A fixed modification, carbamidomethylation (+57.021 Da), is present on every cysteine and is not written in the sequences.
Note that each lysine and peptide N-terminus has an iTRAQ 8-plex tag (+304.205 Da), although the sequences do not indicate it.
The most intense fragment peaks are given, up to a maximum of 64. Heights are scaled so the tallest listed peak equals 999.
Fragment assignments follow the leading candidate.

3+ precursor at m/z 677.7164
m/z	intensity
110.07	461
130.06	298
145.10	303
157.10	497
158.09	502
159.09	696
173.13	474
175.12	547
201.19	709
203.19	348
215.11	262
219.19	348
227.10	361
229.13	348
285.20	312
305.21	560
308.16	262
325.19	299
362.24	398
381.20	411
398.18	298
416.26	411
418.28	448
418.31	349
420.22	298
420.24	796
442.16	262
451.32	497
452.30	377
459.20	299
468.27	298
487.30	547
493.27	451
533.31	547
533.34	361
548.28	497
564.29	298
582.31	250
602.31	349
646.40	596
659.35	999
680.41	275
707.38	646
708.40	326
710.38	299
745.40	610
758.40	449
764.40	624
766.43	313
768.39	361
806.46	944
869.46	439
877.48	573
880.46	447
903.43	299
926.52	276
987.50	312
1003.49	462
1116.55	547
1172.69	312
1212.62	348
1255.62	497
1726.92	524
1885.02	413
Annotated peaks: {"y1 +R": 175.12, "y4 +LQA": 487.30, "y6 +EE": 745.40, "y8 +EL": 987.50, "y9 +E": 1116.55, "y13++": 806.46, "b1 +D": 420.24, "b2 +I": 533.31, "b3 +I": 646.40, "b9++": 708.40, "y1-NH3": 158.09, "y2-NH3": 229.13, "y10-NH3": 1255.62, "b10-NH3++": 764.40}
First choice: DIILREELEELQAR (99%)
Modified residues: only the fixed ones
Formula: C81[13C]7H151N24[15N]O29
Calculated monoisotopic mass: 2030.1315 Da
Precursor mass error: -2.0 ppm
Matched intensity: 28%
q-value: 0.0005
Protein: NADH-cytochrome b5 reductase (CYB5R1, A0ABI7XJ57)
Protein positions: 219-232
Organism: Felis catus

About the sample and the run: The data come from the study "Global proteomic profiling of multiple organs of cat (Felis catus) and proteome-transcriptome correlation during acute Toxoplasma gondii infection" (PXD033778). Taxonomy: Felis catus. Conditions of this sample: time: 7 days post-infection. The digest was prepared with trypsin. Instrument = TripleTOF 5600.